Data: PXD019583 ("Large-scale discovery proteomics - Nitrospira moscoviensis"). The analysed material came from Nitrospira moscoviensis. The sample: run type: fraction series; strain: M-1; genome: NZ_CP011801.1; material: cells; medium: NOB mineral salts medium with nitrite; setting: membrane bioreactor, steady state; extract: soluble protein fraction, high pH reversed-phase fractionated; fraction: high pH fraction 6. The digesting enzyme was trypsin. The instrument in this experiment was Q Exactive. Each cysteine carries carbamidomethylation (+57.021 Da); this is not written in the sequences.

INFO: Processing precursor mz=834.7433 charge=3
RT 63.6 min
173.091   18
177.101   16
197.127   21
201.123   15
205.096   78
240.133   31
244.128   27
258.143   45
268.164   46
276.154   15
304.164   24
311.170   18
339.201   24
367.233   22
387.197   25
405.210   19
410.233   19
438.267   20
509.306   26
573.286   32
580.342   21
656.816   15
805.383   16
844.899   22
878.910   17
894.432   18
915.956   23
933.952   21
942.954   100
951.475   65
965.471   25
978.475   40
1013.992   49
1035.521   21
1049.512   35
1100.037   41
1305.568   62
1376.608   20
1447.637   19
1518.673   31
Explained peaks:
173.091 internal TA
177.101 a2+
197.127 internal PV
201.123 internal VT
205.096 b2+
240.133 internal AAP
244.128 internal TAA
258.143 y2-H2O+
268.164 internal APV
276.154 y2+
304.164 b3+
311.170 internal AAAP
339.201 internal AAPV
367.233 internal PVAV
387.197 b4-H2O+
405.210 b4+
438.267 internal PVAVA
509.306 internal PVAVAA
844.899 y20++
894.432 y21++
933.952 y22-H2O++
942.954 y22++
978.475 y23++
1013.992 y24++
1049.512 y25++
1100.037 y26++
1305.568 y15+
1376.608 y16+
1447.637 y17+
1518.673 y18+
Leading candidate: FGVTAAAPVAVAAAPAAGGGAAAAPAEEK with a calcium ion in place of two protons (+37.947 Da); the site is not settled
Estimated probability: 0.40
Competing matches: anything else, 0.60
Neutral mass: 2501.208 Da